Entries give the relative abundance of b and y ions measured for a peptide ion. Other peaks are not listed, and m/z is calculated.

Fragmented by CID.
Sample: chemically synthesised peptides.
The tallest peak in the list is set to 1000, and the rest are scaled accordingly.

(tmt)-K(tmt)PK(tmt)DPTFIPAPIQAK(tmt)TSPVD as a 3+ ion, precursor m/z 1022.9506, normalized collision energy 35
330.1660 10 = y3
521.3730 20 = b3^2
578.8865 1000 = b4^2
587.4281 90 = b1
642.8717 40 = y10^2
677.9367 50 = b6^2
678.3903 20 = y11^2
726.9166 70 = y12^2
751.4709 260 = b7^2
783.4587 10 = y13^2
808.0129 470 = b8^2
856.5393 30 = b9^2
856.9929 30 = y14^2
875.5035 40 = y6
892.0579 120 = b10^2
907.5167 40 = y15^2
946.5406 50 = y7
956.0431 50 = y16^2
997.1263 30 = b12^2
1061.1556 30 = b13^2
1074.5992 30 = y8
1096.6742 20 = b14^2
1156.7657 80 = b4
1187.6833 10 = y9
1240.7119 100 = y19^2
1284.7361 140 = y10
1355.7732 30 = y11
1369.3429 20 = b17^2
1452.8259 400 = y12
1501.9346 20 = b7
1565.9100 30 = y13
1615.0187 70 = b8
1783.1085 10 = b10
1911.0789 150 = y16

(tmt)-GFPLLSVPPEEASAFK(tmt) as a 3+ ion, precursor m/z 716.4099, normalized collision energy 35
376.2757 170 = y1
434.2601 40 = b2
505.7714 20 = y7^2
523.3442 430 = y2
594.3813 120 = y3
602.8242 1000 = y9^2
644.3969 80 = b4
652.3584 40 = y10^2
681.4133 80 = y4
695.8744 60 = y11^2
752.4504 50 = y5
757.4810 40 = b5
844.5130 40 = b6
881.4930 10 = y6
943.5814 830 = b7
1107.5884 10 = y8
1204.6411 230 = y9

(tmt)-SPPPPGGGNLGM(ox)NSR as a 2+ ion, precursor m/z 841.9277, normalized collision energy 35
317.2022 150 = b1
538.2511 20 = y11^2
580.2508 20 = y5
586.7775 290 = y12^2
635.3038 130 = y13^2
683.8303 1000 = y14^2
819.4562 20 = b7
1075.4949 30 = y11
1103.6046 20 = b10
1172.5477 80 = y12
1269.6005 70 = y13
1366.6532 250 = y14

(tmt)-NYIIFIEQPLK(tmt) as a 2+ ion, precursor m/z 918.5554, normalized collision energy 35
344.2131 150 = b1
376.2757 390 = y1
489.3598 80 = y2
507.2765 460 = b2
586.4125 1000 = y3
620.3605 770 = b3
714.4711 300 = y4
733.4446 800 = b4
746.9525 50 = y10^2
843.5137 640 = y5
880.5130 620 = b5
956.5978 380 = y6
993.5970 490 = b6
1103.6663 790 = y7
1122.6396 510 = b7
1216.7502 670 = y8
1250.6982 560 = b8
1329.8344 230 = y9
1347.7510 30 = b9
1460.8351 130 = b10
1492.8977 120 = y10

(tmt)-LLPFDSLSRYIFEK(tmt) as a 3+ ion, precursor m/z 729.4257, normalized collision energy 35
343.2543 242 = b1
376.2757 141 = y1
456.3383 313 = b2
505.3183 71 = y2
542.8213 10 = y6^2
586.3373 20 = y7^2
629.8715 71 = b9^2
642.8793 20 = y8^2
652.3867 212 = y3
686.3953 1000 = y9^2
700.4595 121 = b4
711.4031 101 = b10^2
743.9088 40 = y10^2
765.4708 91 = y4
767.9452 30 = b11^2
815.4865 556 = b5
817.4430 71 = y11^2
841.4794 40 = b12^2
865.9694 838 = y12^2
902.5185 40 = b6
906.0007 151 = b13^2
922.5114 384 = y13^2
928.5341 131 = y5
1015.6025 657 = b7
1102.6345 10 = b8

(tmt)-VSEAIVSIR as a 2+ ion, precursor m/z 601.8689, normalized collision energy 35
175.1190 100 = y1
288.2030 50 = y2
329.2386 360 = b1
375.2350 80 = y3
416.2707 120 = b2
474.3035 100 = y4
545.3132 440 = b3
587.3875 310 = y5
616.3503 490 = b4
658.4246 540 = y6
729.4344 780 = b5
787.4672 160 = y7
828.5028 610 = b6
874.4993 1000 = y8
915.5349 350 = b7
1028.6189 90 = b8

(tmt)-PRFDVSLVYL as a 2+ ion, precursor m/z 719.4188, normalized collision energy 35
295.1652 90 = y2
394.2336 10 = y3
422.7476 10 = b5^2
466.2636 50 = b6^2
507.3177 20 = y4
522.8056 280 = b7^2
572.3398 1000 = b8^2
630.3925 10 = b3
653.8715 780 = b9^2
693.4182 10 = y6
745.4194 70 = b4
844.4879 30 = b5
931.5199 50 = b6
1044.6040 190 = b7
1143.6724 360 = b8
1306.7357 10 = b9

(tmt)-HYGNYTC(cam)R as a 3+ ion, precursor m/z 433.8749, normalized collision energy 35
175.1190 194 = y1
184.1182 28 = b1^2
265.6499 194 = b2^2
294.1606 431 = b3^2
300.1339 181 = y4^2
335.1496 292 = y2
351.1821 750 = b4^2
357.1554 97 = y5^2
367.2291 972 = b1
385.6661 28 = y6^2
467.1978 1000 = y7^2
483.2375 472 = b6^2
530.2924 181 = b2
563.2529 333 = b7^2
587.3139 375 = b3
599.2606 319 = y4
701.3568 83 = b4
713.3035 222 = y5
770.3250 153 = y6
864.4202 14 = b5

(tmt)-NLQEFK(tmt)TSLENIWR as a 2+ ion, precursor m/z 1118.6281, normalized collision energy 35
344.2131 150 = b1
361.1983 50 = y2
457.2972 160 = b2
459.2456 20 = y7^2
474.2823 80 = y3
585.3558 280 = b3
588.3253 560 = y4
660.3898 40 = b7^2
688.3984 70 = y9^2
703.9058 50 = b8^2
714.3984 390 = b4
717.3679 130 = y5
760.4479 80 = b9^2
761.9326 310 = y10^2
824.9692 240 = b10^2
826.4539 50 = y11^2
830.4519 120 = y6
861.4668 160 = b5
881.9906 1000 = b11^2
890.4832 210 = y12^2
917.4839 340 = y7
938.5327 390 = b12^2
947.0252 320 = y13^2
1018.5316 620 = y8
1031.5723 390 = b13^2
1218.7247 360 = b6
1319.7723 170 = b7
1375.7896 240 = y9
1406.8044 110 = b8
1519.8884 130 = b9
1522.8579 450 = y10
1648.9310 420 = b10
1651.9005 220 = y11
1762.9740 200 = b11
1779.9591 180 = y12
1876.0580 120 = b12
1893.0432 90 = y13

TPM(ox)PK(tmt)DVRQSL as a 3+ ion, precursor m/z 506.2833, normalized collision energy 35
199.1077 20 = b2
301.6847 20 = y5^2
346.1431 10 = b3
347.1925 20 = y3
359.1981 30 = y6^2
400.7305 20 = b5^2
443.1959 20 = b4
458.2440 270 = b6^2
537.8271 40 = y7^2
585.8287 30 = b8^2
586.3535 1000 = y8^2
602.3621 220 = y5
649.8580 10 = b9^2
659.8712 270 = y9^2
693.3741 30 = b10^2
708.3975 20 = y10^2
717.3890 70 = y6

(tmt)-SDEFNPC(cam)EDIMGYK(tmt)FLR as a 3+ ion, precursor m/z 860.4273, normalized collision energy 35
288.2030 25 = y2
317.2022 25 = b1
432.2292 262 = b2
435.2714 50 = y3
478.3000 38 = y5^2
506.8107 62 = y6^2
561.2718 162 = b3
572.3309 100 = y7^2
628.8730 1000 = y8^2
686.3864 162 = y9^2
708.3402 200 = b4
750.9077 88 = y10^2
792.5293 125 = y4
822.3831 750 = b5
830.9230 100 = y11^2
879.4495 363 = y12^2
919.4359 38 = b6
936.4709 188 = y13^2
955.5927 50 = y5
1010.0051 200 = y14^2
1012.6141 250 = y6
1073.0052 75 = b14^2
1074.5264 513 = y15^2
1079.4666 50 = b7
1132.0399 62 = y16^2
1143.6547 175 = y7
1146.5396 100 = b15^2
1203.0815 250 = b16^2
1208.5092 62 = b8
1256.7386 75 = y8
1323.5360 363 = b9
1371.7656 50 = y9
1436.6201 25 = b10
1500.8082 25 = y10
1567.6606 25 = b11
1660.8389 12 = y11
1757.8916 25 = y12

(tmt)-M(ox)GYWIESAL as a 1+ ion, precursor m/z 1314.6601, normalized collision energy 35
377.2056 20 = b1
434.2271 20 = b2
532.2977 10 = y5
597.2904 190 = b3
718.3770 20 = y6
783.3697 410 = b4
896.4538 570 = b5
938.4618 10 = y8
1025.4963 870 = b6
1112.5284 610 = b7
1183.5656 1000 = b8